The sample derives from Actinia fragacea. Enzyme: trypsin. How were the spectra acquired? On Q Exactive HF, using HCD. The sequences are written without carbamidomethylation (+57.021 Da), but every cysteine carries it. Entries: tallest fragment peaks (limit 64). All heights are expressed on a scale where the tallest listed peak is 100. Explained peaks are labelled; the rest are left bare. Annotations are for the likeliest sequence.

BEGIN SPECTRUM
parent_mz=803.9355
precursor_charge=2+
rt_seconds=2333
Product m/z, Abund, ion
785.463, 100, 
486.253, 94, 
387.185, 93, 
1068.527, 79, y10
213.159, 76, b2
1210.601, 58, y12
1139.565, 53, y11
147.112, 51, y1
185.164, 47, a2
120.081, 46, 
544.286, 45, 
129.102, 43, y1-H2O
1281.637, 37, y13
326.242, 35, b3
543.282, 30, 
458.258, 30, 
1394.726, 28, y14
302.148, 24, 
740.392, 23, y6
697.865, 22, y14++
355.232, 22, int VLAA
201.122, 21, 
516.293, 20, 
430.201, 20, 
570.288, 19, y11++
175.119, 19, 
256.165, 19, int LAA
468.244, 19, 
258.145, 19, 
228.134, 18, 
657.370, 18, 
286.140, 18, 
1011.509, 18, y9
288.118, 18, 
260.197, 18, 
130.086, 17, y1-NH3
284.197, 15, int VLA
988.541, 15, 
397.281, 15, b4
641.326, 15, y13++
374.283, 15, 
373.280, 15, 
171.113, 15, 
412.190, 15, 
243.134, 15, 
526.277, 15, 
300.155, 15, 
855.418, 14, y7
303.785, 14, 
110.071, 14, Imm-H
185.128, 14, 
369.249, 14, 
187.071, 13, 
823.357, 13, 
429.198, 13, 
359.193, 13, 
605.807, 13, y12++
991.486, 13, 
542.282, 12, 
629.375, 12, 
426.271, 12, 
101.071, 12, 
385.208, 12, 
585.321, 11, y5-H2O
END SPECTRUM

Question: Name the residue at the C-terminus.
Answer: K = lysine.

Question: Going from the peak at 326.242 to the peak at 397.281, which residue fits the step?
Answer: Gap: 71.039 | Match: alanine (A) | Residue mass: 71.037

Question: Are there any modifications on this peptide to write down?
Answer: Modifications to report: none.

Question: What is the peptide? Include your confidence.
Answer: IVLAAAGGVDHDELVK
Probability correct: 90%

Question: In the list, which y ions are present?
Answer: y1, y6, y7, y9, y10, y11, y12, y13 and y14.

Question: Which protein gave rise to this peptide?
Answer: Mitochondrial-processing peptidase subunit beta (LOC116305449, A0A6P8IZ41, Actinia tenebrosa), residues 236 to 251.

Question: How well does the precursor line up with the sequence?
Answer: The m/z should be 803.9436 in theory, so the error is -10.1 ppm.

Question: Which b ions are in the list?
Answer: b2, b3 and b4.